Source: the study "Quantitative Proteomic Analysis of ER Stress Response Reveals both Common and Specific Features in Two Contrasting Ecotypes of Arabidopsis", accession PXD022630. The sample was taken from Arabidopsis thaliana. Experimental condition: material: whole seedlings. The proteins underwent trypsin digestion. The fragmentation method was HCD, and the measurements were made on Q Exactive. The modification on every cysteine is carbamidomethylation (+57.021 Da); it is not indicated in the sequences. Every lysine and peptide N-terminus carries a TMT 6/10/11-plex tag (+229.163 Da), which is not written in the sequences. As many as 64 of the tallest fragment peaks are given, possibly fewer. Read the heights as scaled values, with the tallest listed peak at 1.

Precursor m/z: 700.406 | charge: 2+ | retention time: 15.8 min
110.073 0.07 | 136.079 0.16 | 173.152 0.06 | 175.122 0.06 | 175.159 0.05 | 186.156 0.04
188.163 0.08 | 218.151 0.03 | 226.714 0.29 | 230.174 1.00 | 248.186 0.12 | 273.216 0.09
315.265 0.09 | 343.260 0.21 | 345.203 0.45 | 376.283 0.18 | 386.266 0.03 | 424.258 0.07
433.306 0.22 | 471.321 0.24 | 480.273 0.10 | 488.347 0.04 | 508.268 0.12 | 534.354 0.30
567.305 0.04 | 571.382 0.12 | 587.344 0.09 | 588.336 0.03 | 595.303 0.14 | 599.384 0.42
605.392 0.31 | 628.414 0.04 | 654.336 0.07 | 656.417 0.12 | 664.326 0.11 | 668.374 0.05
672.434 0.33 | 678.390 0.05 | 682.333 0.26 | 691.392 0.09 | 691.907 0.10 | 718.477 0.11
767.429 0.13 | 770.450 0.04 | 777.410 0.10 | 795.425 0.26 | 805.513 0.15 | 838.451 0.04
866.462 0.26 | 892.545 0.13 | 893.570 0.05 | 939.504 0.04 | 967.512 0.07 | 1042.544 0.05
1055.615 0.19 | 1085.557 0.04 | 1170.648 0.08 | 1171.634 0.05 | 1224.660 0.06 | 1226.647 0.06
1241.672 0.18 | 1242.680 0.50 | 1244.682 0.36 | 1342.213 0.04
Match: DYSSLATGK
Confidence in the match: 99%
Mods: only the fixed ones | Calculated monoisotopic mass: 1398.7760 Da | Matched intensity: 52% | Backbone bonds with an ion: 8 of 8 | Protein match: (thale cress) hypothetical protein (At1g72230, A0A178W4J6) | Protein positions: 36-44 | Species: Arabidopsis thaliana | Order not shown by the fragments: none
Labelled peaks:
110.073 0.07 (none) | 136.079 0.16 (immonium Y) | 173.152 0.06 (none) | 175.122 0.06 (none) | 175.159 0.05 (none) | 186.156 0.04 (none)
188.163 0.08 (none) | 218.151 0.03 (none) | 226.714 0.29 (none) | 230.174 1.00 (whole tag) | 248.186 0.12 (none) | 273.216 0.09 (none)
315.265 0.09 (none) | 343.260 0.21 (none) | 345.203 0.45 (b1) | 376.283 0.18 (y1) | 386.266 0.03 (none) | 424.258 0.07 (none)
433.306 0.22 (y2) | 471.321 0.24 (none) | 480.273 0.10 (a2) | 488.347 0.04 (none) | 508.268 0.12 (b2) | 534.354 0.30 (y3)
567.305 0.04 (a3) | 571.382 0.12 (none) | 587.344 0.09 (none) | 588.336 0.03 (none) | 595.303 0.14 (b3) | 599.384 0.42 (none)
605.392 0.31 (y4) | 628.414 0.04 (none) | 654.336 0.07 (a4) | 656.417 0.12 (none) | 664.326 0.11 (b4-H2O) | 668.374 0.05 (none)
672.434 0.33 (none) | 678.390 0.05 (none) | 682.333 0.26 (b4) | 691.392 0.09 (none) | 691.907 0.10 (none) | 718.477 0.11 (y5)
767.429 0.13 (a5) | 770.450 0.04 (none) | 777.410 0.10 (b5-H2O) | 795.425 0.26 (b5) | 805.513 0.15 (y6) | 838.451 0.04 (none)
866.462 0.26 (b6) | 892.545 0.13 (y7) | 893.570 0.05 (none) | 939.504 0.04 (a7) | 967.512 0.07 (b7) | 1042.544 0.05 (none)
1055.615 0.19 (y8) | 1085.557 0.04 (none) | 1170.648 0.08 (none) | 1171.634 0.05 (none) | 1224.660 0.06 (none) | 1226.647 0.06 (none)
1241.672 0.18 (none) | 1242.680 0.50 (none) | 1244.682 0.36 (none) | 1342.213 0.04 (none)